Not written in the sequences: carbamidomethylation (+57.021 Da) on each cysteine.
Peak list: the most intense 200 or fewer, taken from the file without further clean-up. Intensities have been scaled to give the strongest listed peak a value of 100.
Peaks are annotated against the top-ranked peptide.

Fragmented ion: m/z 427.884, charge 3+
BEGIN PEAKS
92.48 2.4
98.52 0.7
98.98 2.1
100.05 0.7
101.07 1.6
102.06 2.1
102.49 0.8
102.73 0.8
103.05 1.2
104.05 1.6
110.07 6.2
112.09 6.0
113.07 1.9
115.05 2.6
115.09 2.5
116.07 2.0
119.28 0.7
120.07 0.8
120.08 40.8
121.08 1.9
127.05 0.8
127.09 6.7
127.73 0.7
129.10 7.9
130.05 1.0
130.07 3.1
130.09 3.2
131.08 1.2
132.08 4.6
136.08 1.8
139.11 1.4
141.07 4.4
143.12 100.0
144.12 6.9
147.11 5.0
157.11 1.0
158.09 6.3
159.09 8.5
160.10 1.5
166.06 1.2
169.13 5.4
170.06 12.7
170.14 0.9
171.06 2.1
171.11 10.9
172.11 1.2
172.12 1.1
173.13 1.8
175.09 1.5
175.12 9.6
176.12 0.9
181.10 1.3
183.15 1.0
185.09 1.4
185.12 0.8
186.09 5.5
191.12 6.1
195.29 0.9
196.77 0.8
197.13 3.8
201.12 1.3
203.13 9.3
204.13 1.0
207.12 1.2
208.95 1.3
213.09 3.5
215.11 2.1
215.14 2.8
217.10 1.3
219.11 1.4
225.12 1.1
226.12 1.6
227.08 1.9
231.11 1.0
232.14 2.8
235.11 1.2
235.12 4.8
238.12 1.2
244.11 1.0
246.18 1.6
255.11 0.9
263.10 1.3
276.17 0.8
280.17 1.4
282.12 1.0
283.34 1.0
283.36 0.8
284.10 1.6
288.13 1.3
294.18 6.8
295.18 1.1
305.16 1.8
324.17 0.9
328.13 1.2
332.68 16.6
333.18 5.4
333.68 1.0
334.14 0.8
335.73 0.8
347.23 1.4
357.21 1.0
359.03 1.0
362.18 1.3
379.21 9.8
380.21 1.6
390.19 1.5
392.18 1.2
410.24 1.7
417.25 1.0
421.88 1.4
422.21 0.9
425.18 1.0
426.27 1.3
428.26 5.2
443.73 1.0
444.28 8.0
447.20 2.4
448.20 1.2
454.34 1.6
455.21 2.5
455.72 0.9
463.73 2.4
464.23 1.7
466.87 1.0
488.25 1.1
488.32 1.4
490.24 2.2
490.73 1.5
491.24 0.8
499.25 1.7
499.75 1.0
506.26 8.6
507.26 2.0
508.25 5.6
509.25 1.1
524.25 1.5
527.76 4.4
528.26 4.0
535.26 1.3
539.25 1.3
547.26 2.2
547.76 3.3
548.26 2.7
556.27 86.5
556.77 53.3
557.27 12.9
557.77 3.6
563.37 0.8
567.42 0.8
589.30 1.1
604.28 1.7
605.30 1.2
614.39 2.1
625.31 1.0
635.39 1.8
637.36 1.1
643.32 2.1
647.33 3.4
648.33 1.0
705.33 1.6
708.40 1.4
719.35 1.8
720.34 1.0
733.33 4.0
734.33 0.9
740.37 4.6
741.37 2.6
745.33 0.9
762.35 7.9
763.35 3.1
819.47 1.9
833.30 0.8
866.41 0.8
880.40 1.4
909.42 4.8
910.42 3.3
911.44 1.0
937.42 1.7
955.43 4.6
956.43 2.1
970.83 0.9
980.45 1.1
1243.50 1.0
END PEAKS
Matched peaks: [(102.06, "imm. E"), (112.09, "imm. R-NH3"), (115.05, "internal GG"), (120.08, "imm. F"), (121.08, "imm. F iso1"), (143.12, "a2"), (144.12, "a2 iso1"), (157.11, "y1-H2O"), (158.09, "y1-NH3"), (171.11, "b2"), (172.12, "b2 iso1"), (175.12, "y1"), (176.12, "y1 iso1"), (186.09, "internal GGA"), (191.12, "internal AF-CO"), (215.11, "y2-NH3"), (219.11, "internal AF"), (232.14, "y2"), (235.11, "internal FD-CO"), (263.10, "internal FD"), (324.17, "y5-NH3++"), (332.68, "y5++"), (333.18, "y5++ iso1"), (333.68, "y5++ iso2"), (334.14, "internal AFD"), (362.18, "y3-NH3"), (379.21, "y3"), (380.21, "y3 iso1"), (390.19, "y6++"), (421.88, "parent-H2O+++"), (422.21, "parent-H2O+++ iso1"), (455.21, "y7-NH3++"), (455.72, "y7-NH3++ iso1"), (463.73, "y7++"), (464.23, "y7++ iso1"), (490.24, "y4-H2O"), (490.73, "y8-NH3++"), (491.24, "y4-H2O iso1"), (499.25, "y8++"), (499.75, "y8++ iso1"), (508.25, "y4"), (509.25, "y4 iso1"), (527.76, "y9++"), (528.26, "y9++ iso1"), (547.26, "y10-H2O++"), (547.76, "y10-NH3++"), (548.26, "y10-NH3++ iso1"), (556.27, "y10++"), (556.77, "y10++ iso1"), (557.27, "y10++ iso2"), (557.77, "y10++ iso3"), (647.33, "y5-NH3"), (648.33, "y5-NH3 iso1"), (762.35, "y6-NH3"), (763.35, "y6-NH3 iso1"), (909.42, "y7-NH3"), (910.42, "y7-NH3 iso1"), (980.45, "y8-NH3")]
Possible peptides: {"GIGGAFDREFGR": "99%"}
Mods: none | Elemental formula: C56H84N18O17 | Calculated mass: 1280.6262 Da | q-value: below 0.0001 | Precursor neutral mass: 1280.630 Da | Order taken from the database: G1-I2

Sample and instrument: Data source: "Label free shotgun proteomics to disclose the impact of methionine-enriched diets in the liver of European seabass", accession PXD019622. The biological material was derived from Dicentrarchus labrax. Sample conditions: material: liver; time: 85 days of feeding. Digest: trypsin. For these measurements the instrument was Q Exactive.